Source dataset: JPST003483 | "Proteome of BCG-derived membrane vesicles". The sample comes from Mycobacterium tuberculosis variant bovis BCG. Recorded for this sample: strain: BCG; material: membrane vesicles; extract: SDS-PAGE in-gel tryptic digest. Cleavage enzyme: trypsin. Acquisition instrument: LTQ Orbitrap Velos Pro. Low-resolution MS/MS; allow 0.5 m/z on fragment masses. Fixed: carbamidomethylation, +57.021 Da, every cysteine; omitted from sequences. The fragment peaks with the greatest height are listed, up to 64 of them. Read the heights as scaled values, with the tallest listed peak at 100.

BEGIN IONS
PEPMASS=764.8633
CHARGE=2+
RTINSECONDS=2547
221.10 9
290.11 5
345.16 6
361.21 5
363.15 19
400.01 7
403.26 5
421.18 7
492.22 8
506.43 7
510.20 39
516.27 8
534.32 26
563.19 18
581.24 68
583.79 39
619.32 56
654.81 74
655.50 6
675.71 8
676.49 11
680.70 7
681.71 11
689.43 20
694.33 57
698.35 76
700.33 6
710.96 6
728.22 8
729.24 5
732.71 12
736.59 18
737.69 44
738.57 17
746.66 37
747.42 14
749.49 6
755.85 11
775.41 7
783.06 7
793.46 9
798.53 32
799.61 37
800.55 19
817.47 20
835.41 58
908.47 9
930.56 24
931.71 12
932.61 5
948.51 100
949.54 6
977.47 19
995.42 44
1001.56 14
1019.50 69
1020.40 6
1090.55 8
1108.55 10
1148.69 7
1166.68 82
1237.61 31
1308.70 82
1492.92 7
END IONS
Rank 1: YGSLISDVLAM[+15.9949]AASD, 95%
Mods: oxidation on M11
Matched intensity: 60%
Bonds covered: 9 of 14
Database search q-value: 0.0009
Source protein: Glycerol-3-phosphate dehydrogenase 2 (glpD2, P9WN79)
Position in protein: 454-468
Observed mass: 1527.712 Da
Termini: one end was not made by the enzyme
Residues the ladder does not order: Y1-L4, A13-D15
Peak identities:
- y2 or b2, 221.10
- b3-H2O, 290.11
- y4-H2O, 345.16
- y4, 363.15
- b4-H2O, 403.26
- b4, 421.18
- y5-H2O, 492.22
- a5, 506.43
- y5, 510.20
- b5-H2O, 516.27
- b5, 534.32
- y6-H2O, 563.19
- y6, 581.24
- y7, 694.33
- parent-H2O^2, 755.85
- y8-H2O, 775.41
- y8, 793.46
- b8-H2O, 817.47
- b8, 835.41
- y9, 908.47
- b9-H2O, 930.56
- b9-H2O iso1, 931.71
- b9, 948.51
- b9 iso1, 949.54
- y10-H2O, 977.47
- y10, 995.42
- b10-H2O, 1001.56
- b10, 1019.50
- b10 iso1, 1020.40
- y11-H2O, 1090.55
- y11, 1108.55
- b11-H2O, 1148.69
- b11, 1166.68
- b12, 1237.61
- y13 or b13, 1308.70